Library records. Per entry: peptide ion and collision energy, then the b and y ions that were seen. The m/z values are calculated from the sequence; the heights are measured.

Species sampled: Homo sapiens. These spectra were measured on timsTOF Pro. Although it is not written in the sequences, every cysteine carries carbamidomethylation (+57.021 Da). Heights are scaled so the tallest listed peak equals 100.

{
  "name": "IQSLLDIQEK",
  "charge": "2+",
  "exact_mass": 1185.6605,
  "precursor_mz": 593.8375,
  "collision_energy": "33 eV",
  "peaks": [[329.1819,34.7,"b3"],[517.2980,60.7,"y4"],[632.3250,100.0,"y5"],[745.4091,27.1,"y6"],[858.4931,56.1,"y7"],[945.5251,94.4,"y8"],[1073.5837,9.2,"y9"]]
}

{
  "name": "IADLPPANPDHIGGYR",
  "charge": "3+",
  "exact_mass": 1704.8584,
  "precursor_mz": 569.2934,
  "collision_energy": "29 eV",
  "peaks": [[300.1554,89.2,"b3"],[413.2395,40.8,"b4"],[452.2252,47.1,"y4"],[565.3093,49.7,"y5"],[598.7940,100.0,"y11++"],[647.3204,77.7,"y12++"],[702.3682,49.7,"y6"],[796.8944,24.8,"y15++"],[1028.4908,25.5,"y9"],[1196.5807,61.1,"y11"]]
}

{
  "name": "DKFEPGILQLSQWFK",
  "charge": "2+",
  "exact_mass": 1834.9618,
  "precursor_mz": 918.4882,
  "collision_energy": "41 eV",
  "peaks": [[391.1976,45.0,"b3"],[520.2402,54.3,"b4"],[617.2930,47.0,"b5"],[674.3144,100.0,"b6"],[787.3985,36.9,"b7"],[936.4938,99.3,"y7"],[1049.5779,35.6,"y8"],[1316.7361,40.3,"y11"]]
}

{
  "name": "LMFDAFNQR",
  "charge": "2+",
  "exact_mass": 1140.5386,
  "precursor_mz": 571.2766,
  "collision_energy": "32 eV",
  "peaks": [[392.2002,71.6,"b3"],[564.2889,34.7,"y4"],[635.3260,100.0,"y5"],[750.3529,79.5,"y6"],[897.4213,32.1,"y7"],[1028.4618,29.0,"y8"]]
}

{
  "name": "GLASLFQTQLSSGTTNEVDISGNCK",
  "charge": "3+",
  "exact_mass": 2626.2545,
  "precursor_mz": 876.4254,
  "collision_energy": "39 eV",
  "peaks": [[329.1819,50.0,"b4"],[442.2660,56.9,"b5"],[478.2079,62.4,"y4"],[565.2399,100.0,"y5"],[568.2560,52.3,"y10++"],[589.3344,23.9,"b6"],[678.3239,44.0,"y6"],[717.3930,35.3,"b7"],[741.3304,31.2,"y14++"],[793.3509,75.2,"y7"],[818.4407,23.4,"b8"],[892.4193,51.9,"y8"],[946.4993,35.8,"b9"],[1021.4619,38.1,"y9"],[1059.5834,35.3,"b10"],[1093.5051,41.7,"y20++"],[1135.5048,50.0,"y10"],[1193.5632,45.9,"y22++"],[1236.5525,29.3,"y11"],[1337.6002,28.4,"y12"],[1568.6857,28.9,"y15"]]
}

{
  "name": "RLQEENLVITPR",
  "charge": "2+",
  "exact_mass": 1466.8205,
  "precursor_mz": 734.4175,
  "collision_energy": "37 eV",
  "peaks": [[272.1717,53.9,"y2"],[373.2194,97.9,"y3"],[398.2510,31.5,"b3"],[486.3035,45.5,"y4"],[527.2936,77.6,"b4"],[585.3719,100.0,"y5"],[656.3362,66.5,"b5"],[698.4559,30.1,"y6"],[770.3792,66.5,"b6"],[812.4988,35.7,"y7"],[883.4632,42.7,"b7"],[941.5414,45.5,"y8"],[982.5316,93.7,"b8"],[1070.5841,41.3,"y9"],[1095.6157,64.4,"b9"],[1196.6633,23.8,"b10"],[1198.6426,40.6,"y10"],[1293.7162,75.5,"b11"],[1311.7267,51.8,"y11"]]
}

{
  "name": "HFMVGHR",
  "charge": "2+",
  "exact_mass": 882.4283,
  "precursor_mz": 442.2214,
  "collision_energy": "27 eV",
  "peaks": [[285.1346,100.0,"b2"],[369.1993,76.3,"y3"],[416.1751,61.0,"b3"],[572.2650,50.0,"b5"],[599.3082,75.4,"y5"],[709.3239,69.5,"b6"],[746.3766,85.6,"y6"]]
}

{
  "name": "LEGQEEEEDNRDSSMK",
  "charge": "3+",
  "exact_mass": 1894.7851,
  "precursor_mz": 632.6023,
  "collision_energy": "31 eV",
  "peaks": [[243.1339,33.1,"b2"],[419.1978,47.1,"y7++"],[428.2140,47.1,"b4"],[476.7113,34.7,"y8++"],[541.2325,66.1,"y9++"],[670.2751,48.3,"y11++"],[734.7964,41.3,"y12++"],[798.8257,33.1,"y13++"],[809.8268,54.5,"b14++"],[827.3365,100.0,"y14++"],[837.3883,24.4,"y7"],[891.8578,47.9,"y15++"],[1081.4579,21.5,"y9"],[1468.5857,4.5,"y12"]]
}

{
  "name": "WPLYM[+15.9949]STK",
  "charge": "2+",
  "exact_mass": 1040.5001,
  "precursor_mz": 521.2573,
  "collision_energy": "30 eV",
  "peaks": [[284.1393,43.6,"b2"],[482.2279,100.0,"y4"],[645.2913,61.2,"y5"],[707.3221,54.2,"b5"],[758.3753,36.2,"y6"],[855.4280,50.0,"y7"],[895.4019,51.6,"b7"]]
}

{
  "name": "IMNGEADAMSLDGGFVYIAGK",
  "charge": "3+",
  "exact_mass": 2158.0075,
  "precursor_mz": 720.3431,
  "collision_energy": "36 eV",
  "peaks": [[275.1714,82.1,"y3"],[359.1747,69.1,"b3"],[388.2554,61.0,"y4"],[545.2388,61.8,"b5"],[551.3188,63.4,"y5"],[650.3872,61.0,"y6"],[679.3447,88.6,"y13++"],[731.3029,66.7,"b7"],[797.4556,54.5,"y7"],[802.3400,65.9,"b8"],[854.4771,18.7,"y8"],[911.4985,100.0,"y9"],[933.3805,32.5,"b9"],[1026.5255,67.5,"y10"],[1139.6095,64.3,"y11"],[1226.6416,48.0,"y12"]]
}

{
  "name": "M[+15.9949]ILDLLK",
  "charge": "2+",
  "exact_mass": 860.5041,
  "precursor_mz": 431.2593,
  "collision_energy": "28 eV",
  "peaks": [[260.1969,36.6,"y2"],[261.1267,39.4,"b2"],[373.2809,20.2,"y3"],[488.3079,100.0,"y4"],[489.2378,67.2,"b4"],[601.3920,64.5,"y5"],[602.3218,39.4,"b5"],[714.4760,25.1,"y6"]]
}

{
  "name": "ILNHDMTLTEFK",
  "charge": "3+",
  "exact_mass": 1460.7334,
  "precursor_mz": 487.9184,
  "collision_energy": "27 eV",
  "peaks": [[294.1812,31.6,"y2"],[341.2183,29.4,"b3"],[413.1998,6.2,"b7++"],[524.2715,53.7,"y4"],[561.2684,40.1,"y9++"],[593.3042,89.8,"b5"],[618.2899,39.0,"y10++"],[637.3555,100.0,"y5"],[738.4033,45.8,"y6"],[825.3923,68.9,"b7"],[869.4437,59.9,"y7"],[1121.5295,35.6,"y9"]]
}

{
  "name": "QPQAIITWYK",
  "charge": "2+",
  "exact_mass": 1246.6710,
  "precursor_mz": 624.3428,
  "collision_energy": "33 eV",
  "peaks": [[226.1186,39.4,"b2"],[310.1761,98.3,"y2"],[354.1772,52.1,"b3"],[496.2554,70.1,"y3"],[538.2984,8.2,"b5"],[597.3031,100.0,"y4"],[710.3872,82.0,"y5"],[752.4301,36.5,"b7"],[823.4713,64.7,"y6"],[894.5084,39.7,"y7"],[1022.5670,65.2,"y8"],[1119.6198,14.8,"y9"]]
}